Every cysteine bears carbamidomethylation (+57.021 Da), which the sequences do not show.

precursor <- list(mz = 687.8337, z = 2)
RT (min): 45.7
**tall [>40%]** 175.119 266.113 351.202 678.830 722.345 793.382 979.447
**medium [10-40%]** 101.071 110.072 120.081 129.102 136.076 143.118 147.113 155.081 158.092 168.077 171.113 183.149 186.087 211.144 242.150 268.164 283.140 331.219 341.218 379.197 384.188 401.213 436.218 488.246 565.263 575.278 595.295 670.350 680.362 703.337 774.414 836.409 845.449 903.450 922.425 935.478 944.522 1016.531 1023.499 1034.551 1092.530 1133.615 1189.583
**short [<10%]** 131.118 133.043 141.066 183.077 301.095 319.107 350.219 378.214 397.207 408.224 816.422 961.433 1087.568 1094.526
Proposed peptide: QGPLGEAFSSPER
Match confidence: 99%
Modified residues: none
Molecular formula: C59H91N17O21
Calculated mass: 1373.6575 Da
Matched intensity: 65%
Backbone bonds with an ion: 10 of 12
Source protein: ATPase, AAA family (MXAN_7356, Q1CVV9)
Taxon: Myxococcus xanthus
Precursor neutral mass: 1373.653 Da
Residues the ladder does not order: Q1-G2, P11-E12
Matched peaks: 101.071 = a1+ | 120.081 = imm F | 143.118 = int(LG-CO) | 155.081 = int(GP) | 158.092 = a2+ | 168.077 = b2-H2O+ | 171.113 = int(LG) | 175.119 = y1+ | 183.149 = int(PL-CO) | 186.087 = b2+ | 211.144 = int(PL) | 266.113 = b3-NH3+ | 268.164 = int(GPL) | 283.140 = b3+ | 378.214 = b4-H2O+ | 379.197 = b4-NH3+ | 384.188 = y3-NH3+ | 397.207 = int(PLGE) | 401.213 = y3+ | 436.218 = b5-NH3+ | 488.246 = y4+ | 565.263 = b6-NH3+ | 575.278 = y5+ | 595.295 = y11++ | 678.830 = precursor-H2O++ | 722.345 = y6+ | 793.382 = y7+ | 922.425 = y8+ | 961.433 = y9-H2O+ | 979.447 = y9+ | 1092.530 = y10+ | 1189.583 = y11+
Probable co-eluting peptide: GTGAALSLGQVEDR, charge 2, m/z 687.35; its peaks: 703.337 = y6+ | 816.422 = y7+ | 903.450 = y8+ | 1016.531 = y9+ | 1087.568 = y10+

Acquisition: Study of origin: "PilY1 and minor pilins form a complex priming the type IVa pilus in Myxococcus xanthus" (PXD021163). Sample organism: Myxococcus xanthus DK 1622. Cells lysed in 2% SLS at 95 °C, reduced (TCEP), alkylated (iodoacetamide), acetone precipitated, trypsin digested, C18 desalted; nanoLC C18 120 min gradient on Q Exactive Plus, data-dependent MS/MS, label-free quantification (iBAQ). Conditions of this sample: strain: DK1622 derivative. Protease: trypsin.